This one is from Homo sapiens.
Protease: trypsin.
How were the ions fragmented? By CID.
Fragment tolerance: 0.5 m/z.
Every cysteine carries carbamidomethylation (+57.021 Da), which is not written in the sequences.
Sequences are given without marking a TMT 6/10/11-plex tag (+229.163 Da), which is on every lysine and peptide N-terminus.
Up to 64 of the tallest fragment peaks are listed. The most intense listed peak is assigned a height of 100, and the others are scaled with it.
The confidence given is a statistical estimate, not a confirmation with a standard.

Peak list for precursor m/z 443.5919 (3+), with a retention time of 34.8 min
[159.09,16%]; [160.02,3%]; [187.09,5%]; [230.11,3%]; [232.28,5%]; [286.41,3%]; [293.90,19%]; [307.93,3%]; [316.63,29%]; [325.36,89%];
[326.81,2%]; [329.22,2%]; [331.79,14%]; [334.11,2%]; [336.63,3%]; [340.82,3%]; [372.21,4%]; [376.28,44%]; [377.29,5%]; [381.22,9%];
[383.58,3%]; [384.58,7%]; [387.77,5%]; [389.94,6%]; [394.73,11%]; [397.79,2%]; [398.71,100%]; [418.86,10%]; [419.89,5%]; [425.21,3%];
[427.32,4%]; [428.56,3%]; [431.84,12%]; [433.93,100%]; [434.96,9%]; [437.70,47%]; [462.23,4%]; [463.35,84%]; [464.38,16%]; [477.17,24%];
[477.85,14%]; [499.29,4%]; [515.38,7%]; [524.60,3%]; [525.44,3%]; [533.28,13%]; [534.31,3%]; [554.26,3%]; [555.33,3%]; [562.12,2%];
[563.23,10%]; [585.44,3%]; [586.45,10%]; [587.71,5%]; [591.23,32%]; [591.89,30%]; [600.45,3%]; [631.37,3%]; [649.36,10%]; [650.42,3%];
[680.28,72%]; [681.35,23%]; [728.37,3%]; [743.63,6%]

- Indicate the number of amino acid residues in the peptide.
  Number of residues: 7.

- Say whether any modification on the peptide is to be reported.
  Nope.

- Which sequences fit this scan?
  TTTFWSK
Certainty: 98%
Could also be: n/a

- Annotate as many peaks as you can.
  376.28 (y1 +K) | 463.35 (y2 +S) | 649.36 (y3 +W) | 325.36 (y3++) | 398.71 (y4++ +F) | 533.28 (b3 +TTT) | 680.28 (b4 +F) | 433.93 (b5++ +W) | 477.17 (b6++ +S) | 631.37 (y3-H2O) | 331.79 (b4-H2O++) | 437.70 (prec-H2O+++) | 159.09 (immonium W) | 377.29 (y1 13C) | 464.38 (y2 13C) | 534.31 (b3 13C) | 650.42 (y3 13C) | 681.35 (b4 13C)

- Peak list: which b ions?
  b3, b4, b5 and b6.

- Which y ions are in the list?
  y1, y2, y3 and y4.

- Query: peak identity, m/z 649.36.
  Ion y3 is the peak at m/z 649.36: the last 3 residues (WSK), charge 1+.

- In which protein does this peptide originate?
  Sodium/myo-inositol cotransporter (SLC5A3, P53794), residues 543 to 549.